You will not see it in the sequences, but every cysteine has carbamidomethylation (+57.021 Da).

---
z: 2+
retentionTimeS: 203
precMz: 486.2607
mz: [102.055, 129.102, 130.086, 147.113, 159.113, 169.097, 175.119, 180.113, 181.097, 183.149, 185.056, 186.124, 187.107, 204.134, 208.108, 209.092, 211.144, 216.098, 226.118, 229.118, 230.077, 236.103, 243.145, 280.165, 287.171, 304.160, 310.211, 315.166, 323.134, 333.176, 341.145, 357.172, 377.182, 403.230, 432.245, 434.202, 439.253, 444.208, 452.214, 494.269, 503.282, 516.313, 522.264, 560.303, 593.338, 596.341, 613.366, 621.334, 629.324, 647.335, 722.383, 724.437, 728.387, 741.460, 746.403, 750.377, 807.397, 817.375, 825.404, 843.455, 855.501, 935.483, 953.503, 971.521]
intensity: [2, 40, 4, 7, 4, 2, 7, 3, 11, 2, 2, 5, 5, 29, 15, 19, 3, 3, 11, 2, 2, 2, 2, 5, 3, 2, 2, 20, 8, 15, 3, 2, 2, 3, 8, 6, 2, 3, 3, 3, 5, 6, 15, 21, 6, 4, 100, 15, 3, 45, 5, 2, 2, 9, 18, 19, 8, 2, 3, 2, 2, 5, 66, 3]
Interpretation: QPVSGAVEGK [99%]
Formula: C41H70N12O15
Theoretical neutral mass: 970.5084 Da
Error: -1.6 ppm
Cleavages seen: 9 of 9
Measured neutral mass: 970.507 Da
Order not shown by the fragments: none
Marked peaks: 647.335 -> y7; 129.102 -> y1-H2O; 204.134 -> y2; 560.303 -> y6; 315.166 -> y3-H2O; 209.092 -> b2-NH3; 750.377 -> b8-H2O; 746.403 -> y8; 522.264 -> b6-H2O; 333.176 -> y3; 208.108 -> b2-H2O; 621.334 -> b7-H2O; 226.118 -> b2; 432.245 -> y4; 807.397 -> b9-H2O; 147.113 -> y1; 186.124 -> y2-H2O; 503.282 -> y5; 187.107 -> y2-NH3; 130.086 -> y1-NH3; 629.324 -> y7-H2O; 825.404 -> b9; 216.098 -> int. SGA; 452.214 -> b5-NH3; 971.521 -> precursor; 843.455 -> y9; 102.055 -> immonium E; 229.118 -> int. VE; 728.387 -> y8-H2O

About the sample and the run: Digestion enzyme: trypsin. The measurements were made on Orbitrap Fusion Lumos.